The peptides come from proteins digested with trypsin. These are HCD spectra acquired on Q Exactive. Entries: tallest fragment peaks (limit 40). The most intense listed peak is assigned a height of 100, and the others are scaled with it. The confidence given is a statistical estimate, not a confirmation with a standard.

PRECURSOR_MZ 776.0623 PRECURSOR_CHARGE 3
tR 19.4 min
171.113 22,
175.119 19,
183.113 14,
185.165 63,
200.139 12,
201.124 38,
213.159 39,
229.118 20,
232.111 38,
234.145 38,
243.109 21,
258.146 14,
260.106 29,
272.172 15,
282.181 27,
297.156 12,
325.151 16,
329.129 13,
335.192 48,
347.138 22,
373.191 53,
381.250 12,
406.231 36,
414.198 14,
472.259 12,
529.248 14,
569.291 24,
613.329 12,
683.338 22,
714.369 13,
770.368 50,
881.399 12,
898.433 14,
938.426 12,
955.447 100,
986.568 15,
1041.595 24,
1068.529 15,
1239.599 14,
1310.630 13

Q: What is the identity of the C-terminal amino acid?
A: Lysine, K.

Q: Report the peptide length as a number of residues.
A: Length: 23 residues.

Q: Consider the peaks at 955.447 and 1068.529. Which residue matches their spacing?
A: The separation is 113.082, consistent with leucine or isoleucine (L/I) at residue mass 113.084.

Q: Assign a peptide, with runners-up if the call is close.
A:
1. IVC[Carbamidomethyl]VSSISGIAGNLGQSNYATSK (secure)

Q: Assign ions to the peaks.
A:
mz,ion
234.145,y2
335.192,y3
406.231,y4
569.291,y5
683.338,y6
770.368,y7
898.433,y8
955.447,y9
1068.529,y10
1239.599,y12
1310.630,y13
213.159,b2
373.191,b3
472.259,b4
881.399,y8-NH3
938.426,y9-NH3
185.165,a2
171.113,int. GI
183.113,int. SI-H2O
201.124,int. SI
232.111,int. VC[Carbamidomethyl]-CO
243.109,int. AGN
258.146,int. ISG
260.106,int. VC[Carbamidomethyl]
329.129,int. C[Carbamidomethyl]VS-H2O
347.138,int. C[Carbamidomethyl]VS

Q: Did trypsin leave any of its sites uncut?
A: Missed sites: 0.